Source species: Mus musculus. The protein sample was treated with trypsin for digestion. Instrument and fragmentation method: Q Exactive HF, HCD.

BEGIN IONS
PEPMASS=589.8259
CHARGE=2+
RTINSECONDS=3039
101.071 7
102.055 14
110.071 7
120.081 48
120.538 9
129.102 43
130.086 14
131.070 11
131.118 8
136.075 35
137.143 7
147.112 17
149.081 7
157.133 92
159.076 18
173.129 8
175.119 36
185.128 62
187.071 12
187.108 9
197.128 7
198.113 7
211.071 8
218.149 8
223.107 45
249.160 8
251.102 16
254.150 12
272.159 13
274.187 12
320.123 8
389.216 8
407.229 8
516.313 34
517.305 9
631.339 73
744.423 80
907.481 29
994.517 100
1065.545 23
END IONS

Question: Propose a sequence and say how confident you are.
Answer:
1. LASYLDK(glut)VR | 0.90

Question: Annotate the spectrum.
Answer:
imm(Y): 136.075
a_2: 157.133
internal-AS: 159.076
y_1: 175.119
b_2: 185.128
internal-SY-CO: 223.107
internal-SY: 251.102
b_3-H2O: 254.150
b_3: 272.159
y_2: 274.187
y_3: 516.313
y_4: 631.339
y_5: 744.423
y_6: 907.481
y_7: 994.517
y_8: 1065.545

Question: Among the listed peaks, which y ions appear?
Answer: y1, y2, y3, y4, y5, y6, y7 and y8.

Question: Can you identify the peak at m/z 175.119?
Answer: It is y_1 at m/z 175.119: the last residue (R), charge 1+.